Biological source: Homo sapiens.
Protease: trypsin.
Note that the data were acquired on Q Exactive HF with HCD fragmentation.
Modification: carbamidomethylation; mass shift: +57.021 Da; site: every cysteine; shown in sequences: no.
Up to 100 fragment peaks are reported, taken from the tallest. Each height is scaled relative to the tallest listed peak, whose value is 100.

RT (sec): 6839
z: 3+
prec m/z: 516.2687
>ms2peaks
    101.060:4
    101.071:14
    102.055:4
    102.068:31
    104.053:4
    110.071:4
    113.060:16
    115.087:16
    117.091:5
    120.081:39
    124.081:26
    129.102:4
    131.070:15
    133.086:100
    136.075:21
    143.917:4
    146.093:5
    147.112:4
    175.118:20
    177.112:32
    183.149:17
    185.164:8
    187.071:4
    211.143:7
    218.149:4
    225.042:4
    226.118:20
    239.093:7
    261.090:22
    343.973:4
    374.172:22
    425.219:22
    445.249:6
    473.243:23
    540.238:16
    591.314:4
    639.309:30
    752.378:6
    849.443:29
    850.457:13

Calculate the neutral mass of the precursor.
A neutral mass of 1545.784 Da follows from (m/z − 1.00728) × 3.

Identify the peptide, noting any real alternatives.
MELVPQPLVDSYR [0.99]

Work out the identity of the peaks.
639.309 y5+, 849.443 y7+, 473.243 b4+, 425.219 y3+, 261.090 b2+, 374.172 b3+, 136.075 imm Y, 175.118 y1+, 540.238 y4+, 101.071 imm Q, 445.249 a4+, 104.053 imm M, 102.055 imm E